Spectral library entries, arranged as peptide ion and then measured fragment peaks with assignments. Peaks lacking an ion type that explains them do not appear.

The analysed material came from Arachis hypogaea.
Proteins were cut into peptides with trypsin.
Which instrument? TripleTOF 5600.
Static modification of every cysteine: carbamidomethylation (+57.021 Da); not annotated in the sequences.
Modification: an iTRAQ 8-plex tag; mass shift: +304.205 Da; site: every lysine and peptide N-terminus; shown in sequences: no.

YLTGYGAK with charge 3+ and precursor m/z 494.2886
136.08 (rel. 100) "imm. Y" / 440.27 (rel. 31) "a1" / 468.28 (rel. 42) "b1" / 579.37 (rel. 33) "y3" / 581.36 (rel. 23) "b2" /
721.41 (rel. 12) "b4-H2O" / 739.43 (rel. 23) "b4" / 959.51 (rel. 10) "b6"
Confidence in the match: firm